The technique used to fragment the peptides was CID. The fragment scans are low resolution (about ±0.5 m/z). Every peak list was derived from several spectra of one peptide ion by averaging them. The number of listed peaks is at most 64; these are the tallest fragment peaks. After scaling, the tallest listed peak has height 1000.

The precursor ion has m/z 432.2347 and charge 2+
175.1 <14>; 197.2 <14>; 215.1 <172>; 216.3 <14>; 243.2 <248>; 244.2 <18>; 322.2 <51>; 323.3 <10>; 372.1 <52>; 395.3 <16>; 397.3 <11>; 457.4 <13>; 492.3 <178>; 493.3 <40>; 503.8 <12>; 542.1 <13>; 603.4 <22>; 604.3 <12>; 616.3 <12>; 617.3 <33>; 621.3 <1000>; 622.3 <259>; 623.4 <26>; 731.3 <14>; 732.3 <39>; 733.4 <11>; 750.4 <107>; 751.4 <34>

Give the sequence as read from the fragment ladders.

From precursor m/z 432.2347 and charge 2+, the neutral mass comes to 862.455 Da.

From a start of water plus a proton (19.018), the y ions read from the C-terminal end:
y1 175.1: +156.1 = R
y2 322.2: +147.1 = F
y4 492.3: +170.1 = a gap consistent with A + V, or G + L/I
y5 621.3: +129.0 = E
y6 750.4: +129.1 = E
Gap from the last y ion to MH+: 113.1 = L/I

We read the b series from the N-terminus, starting from a proton (1.007):
b2 243.2: +242.2 = a gap consistent with E + L/I, or K/Q + N
b3 372.1: +128.9 = E

The steps fix LEE[170.1 Da]FR, where a mass stands for residues that they leave open. Read L as L or I.

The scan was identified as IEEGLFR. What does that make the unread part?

GL weighs 170.106, for the gap of 170.1.
The peptide's calculated mass is 862.455 Da.

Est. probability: 99%
Annotation: 175.1 y1 | 215.1 a2 | 243.2 b2 | 322.2 y2 | 372.1 b3 | 492.3 y4 | 493.3 y4+i | 603.4 y5-H2O | 621.3 y5 | 622.3 y5+i | 732.3 y6-H2O | 750.4 y6 | 751.4 y6+i